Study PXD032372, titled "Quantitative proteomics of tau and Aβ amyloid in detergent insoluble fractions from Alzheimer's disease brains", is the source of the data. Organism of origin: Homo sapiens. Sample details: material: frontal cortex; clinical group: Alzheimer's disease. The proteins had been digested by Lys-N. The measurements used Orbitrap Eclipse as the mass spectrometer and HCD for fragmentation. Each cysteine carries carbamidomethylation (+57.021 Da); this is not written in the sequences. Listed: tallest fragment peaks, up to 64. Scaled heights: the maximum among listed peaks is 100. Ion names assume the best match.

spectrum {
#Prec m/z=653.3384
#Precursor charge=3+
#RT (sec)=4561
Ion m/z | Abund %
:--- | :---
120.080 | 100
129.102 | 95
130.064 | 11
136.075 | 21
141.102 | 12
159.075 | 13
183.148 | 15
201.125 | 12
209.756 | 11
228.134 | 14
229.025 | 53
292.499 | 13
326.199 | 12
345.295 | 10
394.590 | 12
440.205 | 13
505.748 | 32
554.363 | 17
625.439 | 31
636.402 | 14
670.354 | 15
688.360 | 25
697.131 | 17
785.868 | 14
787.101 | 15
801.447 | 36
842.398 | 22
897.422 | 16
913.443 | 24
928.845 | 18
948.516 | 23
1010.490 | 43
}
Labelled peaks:
immonium F	120.080
int. SL	201.125
y9^2	505.748
b6-H2O	670.354
b6	688.360
b7	801.447
y7	842.398
y8	913.443
b8	948.516
y9	1010.490
Candidate: KLFPDSLFPADSEHNKL, high, 90%
Modified residues: none; Error: -0.6 ppm; Share of listed intensity explained: 43%; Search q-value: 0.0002; Protein: Mitogen-activated protein kinase 10 (MAPK10, P53779); Protein positions: 311-327